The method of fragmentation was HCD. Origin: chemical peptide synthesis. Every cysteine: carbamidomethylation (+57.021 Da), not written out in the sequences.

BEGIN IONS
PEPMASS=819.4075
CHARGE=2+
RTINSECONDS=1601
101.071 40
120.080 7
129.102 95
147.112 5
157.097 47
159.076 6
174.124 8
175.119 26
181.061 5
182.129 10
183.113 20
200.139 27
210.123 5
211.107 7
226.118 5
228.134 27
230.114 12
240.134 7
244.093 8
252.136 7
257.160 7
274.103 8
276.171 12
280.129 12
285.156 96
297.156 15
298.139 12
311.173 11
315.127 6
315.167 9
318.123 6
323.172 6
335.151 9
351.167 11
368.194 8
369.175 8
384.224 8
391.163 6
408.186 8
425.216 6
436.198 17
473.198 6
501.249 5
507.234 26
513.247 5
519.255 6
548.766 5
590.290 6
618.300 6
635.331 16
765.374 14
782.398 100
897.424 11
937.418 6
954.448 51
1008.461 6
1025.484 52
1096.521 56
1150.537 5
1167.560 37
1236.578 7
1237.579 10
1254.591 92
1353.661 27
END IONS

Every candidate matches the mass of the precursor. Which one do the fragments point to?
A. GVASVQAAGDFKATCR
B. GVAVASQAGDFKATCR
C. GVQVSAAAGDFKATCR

C fits best. Matched b and y ions: 15 for A, 12 for B and 18 for C.

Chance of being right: 99%
Interpreted peaks:
* 101.07 = Q immonium
* 120.08 = F immonium
* 129.10 = a2+
* 157.10 = b2+
* 159.08 = internal SA
* 175.12 = y1+
* 200.14 = internal KA
* 228.13 = internal VQ
* 230.11 = internal SAA
* 244.09 = internal AGD
* 257.16 = a3+
* 276.17 = internal FK
* 285.16 = b3+
* 297.16 = internal QVS-H2O
* 315.17 = internal QVS
* 318.12 = y2-NH3+
* 335.15 = y2+
* 384.22 = b4+
* 391.16 = internal AGDF
* 436.20 = y3+
* 507.23 = y4+
* 513.25 = y9++
* 548.77 = y10++
* 618.30 = y5-NH3+
* 635.33 = y5+
* 765.37 = y6-NH3+
* 782.40 = y6+
* 897.42 = y7+
* 937.42 = y8-NH3+
* 954.45 = y8+
* 1008.46 = y9-NH3+
* 1025.48 = y9+
* 1096.52 = y10+
* 1150.54 = y11-NH3+
* 1167.56 = y11+
* 1236.58 = y12-H2O+
* 1237.58 = y12-H2O+ isotope
* 1254.59 = y12+
* 1353.66 = y13+